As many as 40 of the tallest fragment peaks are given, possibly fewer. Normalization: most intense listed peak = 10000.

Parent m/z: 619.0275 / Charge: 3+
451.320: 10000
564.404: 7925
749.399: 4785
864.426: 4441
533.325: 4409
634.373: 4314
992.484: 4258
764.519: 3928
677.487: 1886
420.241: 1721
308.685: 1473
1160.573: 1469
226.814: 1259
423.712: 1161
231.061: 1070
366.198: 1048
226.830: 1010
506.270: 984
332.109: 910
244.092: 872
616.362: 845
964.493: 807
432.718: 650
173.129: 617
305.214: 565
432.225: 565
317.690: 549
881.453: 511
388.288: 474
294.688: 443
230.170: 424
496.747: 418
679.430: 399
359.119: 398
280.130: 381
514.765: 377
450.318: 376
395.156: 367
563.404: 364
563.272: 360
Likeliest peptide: [TMTpro]-DLTDDQVSLIK[TMTpro] - 0.99
Molecular formula: C69[13C]14H141N15[15N]4O27; Bonds covered: 10 of 10; From protein: CcpA protein (ccpA, Q6MPF1); Position in protein: 321-331; Organism: Bdellovibrio bacteriovorus; Neutral mass: 1854.061 Da; Residues whose order the peaks leave open: none
What each peak is: 451.320: y1, 564.404: y2, 677.487: y3, 764.519: y4, 420.241: b1, 533.325: b2, 634.373: b3, 749.399: b4, 864.426: b5, 992.484: b6, 616.362: b3-H2O, 1160.573: b8-H2O, 964.493: a6, 231.061: internal DD, 244.092: internal DQ, 332.109: internal TDD, 359.119: internal DDQ, 305.214: cleaved tag

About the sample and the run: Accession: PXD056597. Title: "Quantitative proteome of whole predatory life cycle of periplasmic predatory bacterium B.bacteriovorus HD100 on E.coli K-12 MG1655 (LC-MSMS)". The sample was taken from Bdellovibrio bacteriovorus HD100. The sample: strain: HD100 and K-12 MG1655; material: cell pellet; genotype: wild type; medium: Ca/HEPES buffer. The peptides result from digestion with trypsin. Data were collected on Orbitrap Fusion Lumos.